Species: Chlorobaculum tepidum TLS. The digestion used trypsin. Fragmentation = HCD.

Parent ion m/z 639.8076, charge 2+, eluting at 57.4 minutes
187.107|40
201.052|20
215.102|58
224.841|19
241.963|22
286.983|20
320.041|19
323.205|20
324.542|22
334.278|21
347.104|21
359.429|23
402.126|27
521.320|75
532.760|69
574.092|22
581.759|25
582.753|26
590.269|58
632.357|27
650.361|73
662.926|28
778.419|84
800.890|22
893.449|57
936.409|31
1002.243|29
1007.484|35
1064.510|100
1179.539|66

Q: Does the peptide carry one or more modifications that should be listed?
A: Negative.

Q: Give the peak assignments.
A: 187.107 a2 | 215.102 b2 | 402.126 int(DGND) | 521.320 y4 | 532.760 y9++ | 581.759 y10-NH3++ | 590.269 y10++ | 632.357 y5-H2O | 650.361 y5 | 778.419 y6 | 893.449 y7 | 1007.484 y8 | 1064.510 y9 | 1179.539 y10

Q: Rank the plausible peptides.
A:
1) VDGNDQEAFRK - very high, 99%

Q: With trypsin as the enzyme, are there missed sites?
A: It contains 1, located after R10.

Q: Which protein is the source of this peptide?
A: O-acetylhomoserine (Thiol)-lyase (cysD, Q8KES8), residues 134 to 144.

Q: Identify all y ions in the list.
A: y4, y5, y6, y7, y8, y9 and y10.

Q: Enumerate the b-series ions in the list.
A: b2.